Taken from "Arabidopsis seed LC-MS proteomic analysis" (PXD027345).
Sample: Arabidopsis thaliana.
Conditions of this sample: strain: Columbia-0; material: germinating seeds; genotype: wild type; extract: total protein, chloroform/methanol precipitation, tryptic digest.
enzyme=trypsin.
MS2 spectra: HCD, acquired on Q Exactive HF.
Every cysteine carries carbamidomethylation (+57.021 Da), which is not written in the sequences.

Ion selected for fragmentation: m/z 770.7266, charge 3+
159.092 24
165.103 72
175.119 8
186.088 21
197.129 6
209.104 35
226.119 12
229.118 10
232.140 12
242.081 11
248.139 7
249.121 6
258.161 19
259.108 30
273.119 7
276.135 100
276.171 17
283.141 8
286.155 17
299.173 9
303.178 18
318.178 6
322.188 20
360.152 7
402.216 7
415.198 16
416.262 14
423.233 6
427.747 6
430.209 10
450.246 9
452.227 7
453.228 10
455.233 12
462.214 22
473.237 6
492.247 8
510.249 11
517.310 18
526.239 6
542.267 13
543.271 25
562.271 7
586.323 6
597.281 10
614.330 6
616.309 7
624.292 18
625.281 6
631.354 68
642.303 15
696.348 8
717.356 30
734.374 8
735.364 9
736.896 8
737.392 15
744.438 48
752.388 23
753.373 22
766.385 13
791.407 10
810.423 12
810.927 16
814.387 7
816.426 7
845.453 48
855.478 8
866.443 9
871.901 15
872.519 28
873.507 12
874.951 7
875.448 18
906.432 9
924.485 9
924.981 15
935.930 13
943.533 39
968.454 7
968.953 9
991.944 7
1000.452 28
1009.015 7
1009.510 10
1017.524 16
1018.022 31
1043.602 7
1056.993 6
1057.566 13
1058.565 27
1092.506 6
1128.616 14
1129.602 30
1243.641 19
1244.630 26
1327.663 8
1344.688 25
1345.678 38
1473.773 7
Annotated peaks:
159.092 → Imm-W
175.119 → y(1)
229.118 → internal VE
232.140 → y(2)
248.139 → a(2)
259.108 → b(2)-NH3
276.135 → b(2)
276.171 → internal FK
286.155 → y(3)-NH3
303.178 → y(3)
415.198 → internal WVE
416.262 → y(4)
427.747 → y(8)-H2O++
462.214 → b(3)
492.247 → internal FKTN(deam)
517.310 → y(5)
543.271 → b(4)-H2O
562.271 → internal WVEF
614.330 → y(6)-NH3
631.354 → y(6)
737.392 → y(14)++
744.438 → y(7)
810.927 → y(15)++
855.478 → y(8)-NH3
866.443 → y(16)-H2O++
875.448 → y(16)++
924.981 → y(17)++
943.533 → y(9)
1009.015 → y(18)-H2O++
1009.510 → y(18)-NH3++
1018.022 → y(18)++
1058.565 → y(10)
1129.602 → y(11)
1244.630 → y(12)
1327.663 → y(13)-H2O
1345.678 → y(13)
1473.773 → y(14)
Match: FQWVEFKTN(deam)AN(deam)AQINTLAGR, 95%
Mods: deamidation on N9 and deamidation on N11; Calculated mass: 2309.1440 Da; Bonds covered: 17 of 19; Precursor neutral mass: 2309.158 Da; Order not shown by the fragments: F1-Q2, A12-Q13